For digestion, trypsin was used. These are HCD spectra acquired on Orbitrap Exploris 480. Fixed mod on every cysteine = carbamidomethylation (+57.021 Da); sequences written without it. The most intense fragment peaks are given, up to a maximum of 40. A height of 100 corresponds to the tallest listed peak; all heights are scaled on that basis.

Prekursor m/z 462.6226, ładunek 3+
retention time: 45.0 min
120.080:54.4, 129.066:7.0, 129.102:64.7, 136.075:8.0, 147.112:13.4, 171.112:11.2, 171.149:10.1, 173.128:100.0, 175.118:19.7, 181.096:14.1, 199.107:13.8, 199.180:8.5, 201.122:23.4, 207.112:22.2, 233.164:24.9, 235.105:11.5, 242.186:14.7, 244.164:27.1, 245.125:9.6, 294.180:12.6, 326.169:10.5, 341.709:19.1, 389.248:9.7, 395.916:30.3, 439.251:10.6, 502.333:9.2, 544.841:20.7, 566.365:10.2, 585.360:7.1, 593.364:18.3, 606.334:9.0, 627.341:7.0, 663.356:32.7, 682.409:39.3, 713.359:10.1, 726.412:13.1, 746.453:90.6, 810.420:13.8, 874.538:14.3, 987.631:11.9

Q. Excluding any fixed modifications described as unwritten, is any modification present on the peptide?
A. No, none.

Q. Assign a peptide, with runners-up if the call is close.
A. TVPTLKPFIITR
Est. probability: 99%

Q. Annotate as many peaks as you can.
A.
a2 173.128
y6 746.453
F immonium 120.080
y10 3+ 395.916
b2 201.122
y9 2+ 544.841
y1 175.118
y10 2+ 593.364
int(LK) 242.186
int(PT-H2O) 181.096
int(PT) 199.107
y8 987.631
int(PT-CO) 171.112
y3 389.248
int(PF) 245.125
y4 502.333